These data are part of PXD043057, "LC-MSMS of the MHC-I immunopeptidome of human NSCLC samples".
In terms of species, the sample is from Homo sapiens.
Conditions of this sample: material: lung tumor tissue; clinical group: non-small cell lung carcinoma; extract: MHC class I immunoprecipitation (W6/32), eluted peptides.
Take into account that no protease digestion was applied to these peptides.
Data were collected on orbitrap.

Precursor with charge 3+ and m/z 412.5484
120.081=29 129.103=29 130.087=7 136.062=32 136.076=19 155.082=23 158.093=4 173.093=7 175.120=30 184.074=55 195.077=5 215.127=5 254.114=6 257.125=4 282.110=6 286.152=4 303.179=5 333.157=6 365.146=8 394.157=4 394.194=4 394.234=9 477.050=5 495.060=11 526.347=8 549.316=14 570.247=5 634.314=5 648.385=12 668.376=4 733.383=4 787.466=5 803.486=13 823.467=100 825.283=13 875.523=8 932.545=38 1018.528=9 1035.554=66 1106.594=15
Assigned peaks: 175.120 -> y1, 303.179 -> y2, 549.316 -> y4, 648.385 -> y5, 875.523 -> y7, 932.545 -> y8, 1035.554 -> y9, 1106.594 -> y10, 158.093 -> y1-NH3, 286.152 -> y2-NH3, 787.466 -> y6-NH3, 394.234 -> y6-NH3^2, 1018.528 -> y9-NH3, 570.247 -> b6-H2O, 173.093 -> a2, 120.081 -> immonium F
Hits:
- EACGARVFVQR (99%)
Chemical formula: C52H86N18O15S; Calculated mass: 1234.6241 Da; Share of listed intensity explained: 41%; Bonds covered: 8 of 10; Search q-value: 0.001; Protein match: DDB1- and CUL4-associated factor 8 (DCAF8, Q5TAQ9); Location: 172-182; Taxon: Homo sapiens; Measured neutral mass: 1234.623 Da; Order not shown by the fragments: A5-R6, F8-V9